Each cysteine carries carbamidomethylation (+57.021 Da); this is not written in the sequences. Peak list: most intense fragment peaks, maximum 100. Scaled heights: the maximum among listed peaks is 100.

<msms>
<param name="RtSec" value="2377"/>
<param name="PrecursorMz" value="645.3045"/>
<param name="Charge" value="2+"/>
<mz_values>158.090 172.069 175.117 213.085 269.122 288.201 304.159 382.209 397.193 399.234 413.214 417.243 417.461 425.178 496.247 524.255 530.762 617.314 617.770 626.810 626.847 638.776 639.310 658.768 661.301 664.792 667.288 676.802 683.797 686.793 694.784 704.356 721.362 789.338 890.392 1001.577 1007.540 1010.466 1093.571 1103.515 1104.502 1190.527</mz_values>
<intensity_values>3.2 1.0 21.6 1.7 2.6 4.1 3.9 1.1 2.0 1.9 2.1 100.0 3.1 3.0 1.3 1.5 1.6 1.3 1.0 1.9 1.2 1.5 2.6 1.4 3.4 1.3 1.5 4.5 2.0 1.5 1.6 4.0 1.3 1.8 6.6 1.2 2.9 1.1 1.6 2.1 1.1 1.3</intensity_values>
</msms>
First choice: VSGGVTYGGYSDK
Confidence: strong, 90%
Modified residues: none
Chemical formula: C56H84N14O21
Theoretical neutral mass: 1288.5935 Da
Cleavages seen: 5 of 12
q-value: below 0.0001
From protein: Alcohol dehydrogenase (NADP+) (CPM_0895, A0A1N5UC75)
Residues: 121-133
Precursor neutral mass: 1288.594 Da
Order not shown by the fragments: G3-V5, Y7-G8, G9-K13
Identified fragments: 890.392 -> y8; 1103.515 -> y11; 789.338 -> y7; 1190.527 -> y12; 721.362 -> b8; 1010.466 -> b11-H2O; 382.209 -> b5-H2O

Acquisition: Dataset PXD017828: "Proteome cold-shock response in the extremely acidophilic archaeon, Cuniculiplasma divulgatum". Sample from Cuniculiplasma divulgatum. Recorded for this sample: strain: S5 (JCM 30642T); material: cells; medium: modified DSMZ medium 88. The proteins underwent trypsin digestion.